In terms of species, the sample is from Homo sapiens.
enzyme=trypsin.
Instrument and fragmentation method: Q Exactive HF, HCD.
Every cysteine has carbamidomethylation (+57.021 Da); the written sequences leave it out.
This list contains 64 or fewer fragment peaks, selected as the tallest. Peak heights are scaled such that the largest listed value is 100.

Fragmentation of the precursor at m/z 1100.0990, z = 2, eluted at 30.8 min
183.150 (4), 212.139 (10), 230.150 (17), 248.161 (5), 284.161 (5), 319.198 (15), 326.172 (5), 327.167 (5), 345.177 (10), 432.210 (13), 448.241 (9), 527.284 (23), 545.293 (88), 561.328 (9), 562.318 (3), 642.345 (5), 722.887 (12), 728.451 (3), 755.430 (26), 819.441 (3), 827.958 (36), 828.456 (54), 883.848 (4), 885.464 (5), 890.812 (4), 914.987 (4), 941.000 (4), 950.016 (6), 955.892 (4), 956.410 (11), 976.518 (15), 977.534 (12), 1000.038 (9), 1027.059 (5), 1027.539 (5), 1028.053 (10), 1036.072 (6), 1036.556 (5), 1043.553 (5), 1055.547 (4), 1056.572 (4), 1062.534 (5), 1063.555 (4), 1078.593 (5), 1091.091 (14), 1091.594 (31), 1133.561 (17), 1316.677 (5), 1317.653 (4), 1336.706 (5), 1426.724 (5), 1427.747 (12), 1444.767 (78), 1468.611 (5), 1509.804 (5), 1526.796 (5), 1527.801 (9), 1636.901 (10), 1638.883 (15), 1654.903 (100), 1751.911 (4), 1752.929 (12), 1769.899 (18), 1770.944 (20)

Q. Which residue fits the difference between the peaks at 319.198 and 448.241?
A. A residue mass of 129.043, that of glutamate (E), matches the observed gap of 129.043.

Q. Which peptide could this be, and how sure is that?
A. LSTKDPLPTIASREEIEATK, very strong

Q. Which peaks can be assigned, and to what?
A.
y2-H2O 230.150
y2 248.161
b3-H2O 284.161
y3 319.198
int DPL 326.172
int TKD-H2O 327.167
int TKD 345.177
int STKD 432.210
y4 448.241
b5-H2O 527.284
b5 545.293
y5 561.328
b6 642.345
y13^2+ 722.887
b7 755.430
y15-NH3^2+ 819.441
y15^2+ 827.958
y15^2+ 13C 828.456
y16^2+ 885.464
b17^2+ 941.000
b18^2+ 976.518
y18^2+ 1000.038
b19^2+ 1027.059
y19^2+ 1043.553
y9 1062.534
p-H2O^2+ 1091.091
p-NH3^2+ 1091.594
y13-NH3 1427.747
y13 1444.767
y15-H2O 1636.901
b15 1638.883
y15 1654.903
y16-H2O 1751.911